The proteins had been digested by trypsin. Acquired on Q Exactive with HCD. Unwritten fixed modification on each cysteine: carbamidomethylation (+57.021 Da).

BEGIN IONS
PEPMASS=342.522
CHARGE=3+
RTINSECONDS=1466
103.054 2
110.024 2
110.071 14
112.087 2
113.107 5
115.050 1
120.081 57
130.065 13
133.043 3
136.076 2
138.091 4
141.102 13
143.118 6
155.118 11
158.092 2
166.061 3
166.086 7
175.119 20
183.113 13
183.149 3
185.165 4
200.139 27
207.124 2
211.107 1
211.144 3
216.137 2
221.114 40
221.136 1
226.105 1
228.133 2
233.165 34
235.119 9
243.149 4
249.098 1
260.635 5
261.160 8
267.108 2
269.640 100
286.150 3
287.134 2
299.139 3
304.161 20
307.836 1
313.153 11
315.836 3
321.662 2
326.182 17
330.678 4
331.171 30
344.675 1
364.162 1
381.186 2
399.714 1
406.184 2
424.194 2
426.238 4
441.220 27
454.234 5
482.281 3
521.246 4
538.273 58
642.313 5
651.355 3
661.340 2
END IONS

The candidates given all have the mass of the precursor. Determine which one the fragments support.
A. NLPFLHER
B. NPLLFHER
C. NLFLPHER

The answer is C.

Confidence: firm, 99%
Interpreted peaks: 175.119 = y1 | 304.161 = y2 | 441.220 = y3 | 221.114 = y3(2+) | 538.273 = y4 | 269.640 = y4(2+) | 651.355 = y5 | 326.182 = y5(2+) | 399.714 = y6(2+) | 228.133 = b2 | 158.092 = y1-NH3 | 286.150 = y2-H2O | 287.134 = y2-NH3 | 424.194 = y3-NH3 | 521.246 = y4-NH3 | 260.635 = y4-H2O(2+) | 211.107 = b2-NH3 | 200.139 = a2 | 183.149 = LP-CO internal | 207.124 = PH-CO internal | 211.144 = LP internal | 233.165 = LF-CO internal | 235.119 = PH internal | 249.098 = HE-H2O internal | 261.160 = LF internal | 267.108 = HE internal | 364.162 = PHE internal | 110.071 = imm. H | 112.087 = imm. R-NH3 | 120.081 = imm. F